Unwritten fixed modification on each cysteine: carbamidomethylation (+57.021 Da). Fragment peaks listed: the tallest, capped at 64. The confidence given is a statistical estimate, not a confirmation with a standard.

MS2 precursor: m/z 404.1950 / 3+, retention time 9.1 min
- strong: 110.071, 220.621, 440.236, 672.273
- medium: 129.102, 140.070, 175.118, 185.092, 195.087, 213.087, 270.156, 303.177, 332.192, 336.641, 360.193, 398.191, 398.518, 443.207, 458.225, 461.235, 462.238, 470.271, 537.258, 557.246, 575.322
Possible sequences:
1. HGTFNDVHQR, probability 0.99
Mods: none
Elemental formula: C51H75N19O16
Error: -0.6 ppm
Bonds covered: 9 of 9
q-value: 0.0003
Precursor neutral mass: 1209.563 Da
Residues whose order the peaks leave open: none
Peak annotations: Imm-H at 110.071, y3 at 440.236, y3^2 at 220.621, b6 at 672.273, y1 at 175.118, y4^2 at 270.156, b4 at 443.207, y2 at 303.177, b2 at 195.087, prec-NH3^3 at 398.518, b6^2 at 336.641, b5 at 557.246, prec-H2O^3 at 398.191, y7^2 at 458.225, y9^2 at 537.258

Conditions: Sample details: material: biological traces on historical clothing; extract: SDS-PAGE single band, trypsin digest. Digestion enzyme: trypsin. The mass spectrometer was Orbitrap Astral.